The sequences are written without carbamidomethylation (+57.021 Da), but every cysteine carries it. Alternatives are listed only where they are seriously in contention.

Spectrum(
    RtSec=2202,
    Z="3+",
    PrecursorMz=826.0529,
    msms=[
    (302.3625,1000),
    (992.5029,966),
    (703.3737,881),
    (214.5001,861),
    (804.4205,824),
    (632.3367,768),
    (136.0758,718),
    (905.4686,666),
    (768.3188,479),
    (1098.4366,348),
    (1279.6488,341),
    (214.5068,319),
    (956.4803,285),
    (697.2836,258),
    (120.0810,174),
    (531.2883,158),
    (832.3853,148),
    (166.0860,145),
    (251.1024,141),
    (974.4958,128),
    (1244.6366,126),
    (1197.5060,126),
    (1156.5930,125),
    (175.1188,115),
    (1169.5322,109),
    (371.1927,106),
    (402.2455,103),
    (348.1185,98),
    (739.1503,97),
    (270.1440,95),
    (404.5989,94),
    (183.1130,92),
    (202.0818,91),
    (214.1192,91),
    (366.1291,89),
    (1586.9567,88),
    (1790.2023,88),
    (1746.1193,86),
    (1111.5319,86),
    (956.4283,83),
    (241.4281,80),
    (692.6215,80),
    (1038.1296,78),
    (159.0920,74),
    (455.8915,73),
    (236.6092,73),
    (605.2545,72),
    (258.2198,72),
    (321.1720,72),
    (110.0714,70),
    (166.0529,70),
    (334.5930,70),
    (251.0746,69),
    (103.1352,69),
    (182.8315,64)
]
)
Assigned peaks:
175.1188	y1 +R
402.2455	y3 +NL
531.2883	y4 +E
632.3367	y5 +T
703.3737	y6 +A
804.4205	y7 +T
905.4686	y8 +T
992.5029	y9 +S
1279.6488	y12 +SSL
251.1024	b2 +YS
366.1291	b3 +D
697.2836	b6 +PSF
768.3188	b7 +A
1098.4366	b10 +SEN
1197.5060	b11 +V
974.4958	y9-H2O
348.1185	b3-H2O
214.1192	int(NV)
120.0810	immonium F
136.0758	immonium Y
Call: YSDPSFASENVSSLSTTATENLR
Posterior probability: 0.99
Mods: none | Calculated monoisotopic mass: 2475.1401 Da | Error: -1.3 ppm | Matched intensity: 59% | Cleavages seen: 14 of 22

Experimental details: Sample organism: Legionella pneumophila. For digestion, trypsin was used. The fragmentation method was HCD, and the measurements were made on Q Exactive.